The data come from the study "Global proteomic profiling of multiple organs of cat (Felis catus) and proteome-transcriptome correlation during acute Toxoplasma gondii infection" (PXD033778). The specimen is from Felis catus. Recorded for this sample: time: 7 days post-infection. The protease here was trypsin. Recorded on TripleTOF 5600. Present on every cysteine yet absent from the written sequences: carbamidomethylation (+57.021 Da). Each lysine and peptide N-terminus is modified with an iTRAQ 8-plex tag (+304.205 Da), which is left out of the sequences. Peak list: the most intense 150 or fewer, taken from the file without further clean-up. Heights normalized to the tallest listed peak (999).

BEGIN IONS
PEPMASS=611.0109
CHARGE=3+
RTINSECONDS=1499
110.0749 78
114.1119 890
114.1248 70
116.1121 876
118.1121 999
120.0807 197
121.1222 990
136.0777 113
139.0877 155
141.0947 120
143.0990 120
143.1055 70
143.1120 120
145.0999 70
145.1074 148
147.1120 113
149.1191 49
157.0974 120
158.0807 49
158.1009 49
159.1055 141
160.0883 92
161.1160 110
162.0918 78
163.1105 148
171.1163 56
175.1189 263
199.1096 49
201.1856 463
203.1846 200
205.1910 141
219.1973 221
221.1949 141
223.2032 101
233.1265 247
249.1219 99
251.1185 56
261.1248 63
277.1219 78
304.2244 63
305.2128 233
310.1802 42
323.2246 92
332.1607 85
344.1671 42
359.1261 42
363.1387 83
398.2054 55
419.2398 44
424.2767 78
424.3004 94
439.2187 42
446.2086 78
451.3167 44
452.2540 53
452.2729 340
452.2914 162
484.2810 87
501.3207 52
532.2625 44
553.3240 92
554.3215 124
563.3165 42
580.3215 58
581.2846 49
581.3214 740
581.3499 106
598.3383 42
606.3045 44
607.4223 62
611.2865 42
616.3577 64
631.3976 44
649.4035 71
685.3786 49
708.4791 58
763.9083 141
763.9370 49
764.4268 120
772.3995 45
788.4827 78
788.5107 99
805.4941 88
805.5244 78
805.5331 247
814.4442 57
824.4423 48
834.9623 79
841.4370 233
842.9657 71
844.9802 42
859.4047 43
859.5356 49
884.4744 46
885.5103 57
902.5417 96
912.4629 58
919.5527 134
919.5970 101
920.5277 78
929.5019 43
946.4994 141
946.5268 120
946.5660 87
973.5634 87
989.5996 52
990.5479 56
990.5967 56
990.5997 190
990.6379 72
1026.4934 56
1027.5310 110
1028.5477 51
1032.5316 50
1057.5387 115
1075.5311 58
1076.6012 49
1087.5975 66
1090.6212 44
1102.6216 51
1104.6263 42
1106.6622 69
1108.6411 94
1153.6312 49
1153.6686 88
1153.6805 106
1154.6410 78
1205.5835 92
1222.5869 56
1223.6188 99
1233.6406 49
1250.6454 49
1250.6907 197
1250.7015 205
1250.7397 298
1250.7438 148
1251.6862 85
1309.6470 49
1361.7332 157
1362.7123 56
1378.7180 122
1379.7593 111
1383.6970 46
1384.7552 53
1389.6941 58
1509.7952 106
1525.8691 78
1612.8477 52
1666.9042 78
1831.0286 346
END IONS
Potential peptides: {"FEPYANPTKR": "firm"}
Theoretical neutral mass: 1830.0249 Da
Error: -7.7 ppm
Matched intensity: 42%
Cleavages seen: 9 of 9
Precursor neutral mass: 1830.011 Da
Residues the ladder does not order: none
Annotation:
- reporter, 114.1119
- reporter, 116.1121
- reporter, 118.1121
- reporter, 121.1222
- Y immonium, 136.0777
- y1, 175.1189
- whole tag, 305.2128
- internal PYA, 332.1607
- b1, 452.2729
- a2, 553.3240
- b2-H2O, 563.3165
- b2, 581.3214
- y2, 607.4223
- y3, 708.4791
- y4-NH3, 788.4827
- y4, 805.5244
- b4, 841.4370
- y5-NH3, 902.5417
- b5, 912.4629
- y5, 919.5527
- y6-NH3, 973.5634
- y6, 990.5997
- y7, 1153.6686
- y8, 1250.7015
- y9-H2O, 1361.7332
- y9-NH3, 1362.7123
- y9, 1379.7593
- parent, 1831.0286